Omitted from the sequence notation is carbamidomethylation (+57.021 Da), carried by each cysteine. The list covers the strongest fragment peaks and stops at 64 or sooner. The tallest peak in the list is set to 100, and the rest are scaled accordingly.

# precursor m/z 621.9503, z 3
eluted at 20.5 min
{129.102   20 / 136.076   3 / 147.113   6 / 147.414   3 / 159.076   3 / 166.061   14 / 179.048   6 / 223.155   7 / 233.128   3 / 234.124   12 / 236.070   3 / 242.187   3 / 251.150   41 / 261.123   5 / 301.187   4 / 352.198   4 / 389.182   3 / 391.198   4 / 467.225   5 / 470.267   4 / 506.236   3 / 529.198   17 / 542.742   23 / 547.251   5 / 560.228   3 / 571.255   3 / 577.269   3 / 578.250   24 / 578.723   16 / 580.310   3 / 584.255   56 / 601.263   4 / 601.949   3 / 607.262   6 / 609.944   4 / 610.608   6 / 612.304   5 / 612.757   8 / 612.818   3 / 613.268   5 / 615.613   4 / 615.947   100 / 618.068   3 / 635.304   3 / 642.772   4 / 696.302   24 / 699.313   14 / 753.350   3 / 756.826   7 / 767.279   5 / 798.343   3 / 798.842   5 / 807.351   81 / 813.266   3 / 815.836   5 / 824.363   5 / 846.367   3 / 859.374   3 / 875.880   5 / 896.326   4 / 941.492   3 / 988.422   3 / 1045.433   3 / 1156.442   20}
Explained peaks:
mz,ion
129.10,y_1-H2O
136.08,immonium Y
147.11,y_1
223.16,a_2
233.13,internal PY-CO
242.19,internal LK
251.15,b_2
261.12,internal PY
352.20,b_3
467.23,b_4
578.72,y_9++
580.31,b_5
584.26,y_14+++
615.95,prec-H2O+++
642.77,y_10++
699.31,y_11++
756.83,y_12++
767.28,y_6
798.34,y_13-H2O++
798.84,y_13-NH3++
807.35,y_13++
859.37,b_14++
875.88,y_14++
896.33,y_7
1156.44,y_9
Candidate: IHTDLKPYECNGCEK
Estimated confidence: near certain
PTMs: only the fixed ones; Elemental formula: C78H122N22O27S2; Monoisotopic mass: 1862.8291 Da; Mass error: -0.0 ppm; Explained intensity: 64%; Order not shown by the fragments: P7-Y8, C10-E14

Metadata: Sample conditions: run type: standard. Fragmentation used: HCD. No biological sample was used; the peptides were synthesised.